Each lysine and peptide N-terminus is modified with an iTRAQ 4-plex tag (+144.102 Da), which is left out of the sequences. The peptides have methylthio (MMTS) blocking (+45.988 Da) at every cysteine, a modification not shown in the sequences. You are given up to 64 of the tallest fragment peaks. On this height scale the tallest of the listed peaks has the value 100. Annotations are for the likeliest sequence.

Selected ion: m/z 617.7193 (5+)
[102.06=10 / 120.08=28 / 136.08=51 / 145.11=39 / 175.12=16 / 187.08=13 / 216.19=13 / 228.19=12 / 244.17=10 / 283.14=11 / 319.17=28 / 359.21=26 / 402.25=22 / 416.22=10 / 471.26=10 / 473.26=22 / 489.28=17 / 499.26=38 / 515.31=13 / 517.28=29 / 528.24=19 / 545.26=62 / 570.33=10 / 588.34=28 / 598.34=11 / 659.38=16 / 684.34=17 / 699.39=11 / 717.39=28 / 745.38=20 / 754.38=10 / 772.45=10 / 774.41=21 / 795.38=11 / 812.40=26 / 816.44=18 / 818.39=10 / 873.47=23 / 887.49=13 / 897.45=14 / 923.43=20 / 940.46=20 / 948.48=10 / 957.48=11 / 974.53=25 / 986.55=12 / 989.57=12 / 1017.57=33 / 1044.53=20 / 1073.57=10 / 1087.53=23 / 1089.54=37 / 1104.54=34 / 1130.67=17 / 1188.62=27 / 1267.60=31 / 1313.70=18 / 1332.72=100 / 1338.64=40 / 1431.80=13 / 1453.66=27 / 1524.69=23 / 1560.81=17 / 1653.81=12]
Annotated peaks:
* 175.12 = y1 +R
* 319.17 = y3 +GS
* 545.26 = y5 +PE
* 957.48 = y8 +QQR
* 1104.54 = y9 +F
* 1267.60 = y10 +Y
* 1338.64 = y11 +A
* 1453.66 = y12 +D
* 1524.69 = y13 +A
* 244.17 = b1 +V
* 359.21 = b2 +D
* 416.22 = b3 +G
* 517.28 = b4 +T
* 745.38 = b6 +VE
* 1017.57 = b7 +K
* 1130.67 = b8 +L
* 1332.72 = b10 +SD
* 1431.80 = b11 +V
* 1560.81 = b12 +E
* 816.44 = b13++ +A
* 528.24 = y5-NH3
* 684.34 = y6-NH3
* 812.40 = y7-NH3
* 940.46 = y8-NH3
* 1087.53 = y9-NH3
* 818.39 = y14-H2O++
* 499.26 = b4-H2O
* 598.34 = b5-H2O
* 216.19 = a1
* 989.57 = a7
* 402.25 = int. EK
* 588.34 = int. KLSD
* 102.06 = immonium E
* 120.08 = immonium F
* 136.08 = immonium Y
Rank 1: VDGTVEKLSDVEADAYFQQRPEGSR [0.99]
PTMs: only the fixed ones
Molecular formula: C127[13C]6H210N36[15N]2O46
Theoretical neutral mass: 3083.5403 Da
Precursor mass error: +6.4 ppm
Share of listed intensity explained: 64%
Cleavages seen: 18 of 24
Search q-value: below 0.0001
Protein's organism: Acidithiobacillus ferrooxidans
Stretches of unproven order: V5-E6, S9-D10, Q18-R20, P21-E22, G23-S24

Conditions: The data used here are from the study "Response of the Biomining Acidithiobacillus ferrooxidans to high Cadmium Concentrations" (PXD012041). This sample is of Acidithiobacillus ferrooxidans ATCC 53993 origin. Conditions of this sample: strain: ATCC 53993; material: cells; itraq mix: control (114), adapted to 100 mM CdSO4 (115), 60 min shock in 75 mM CdSO4 (116). Digested with trypsin. The instrument in this experiment was TripleTOF 5600.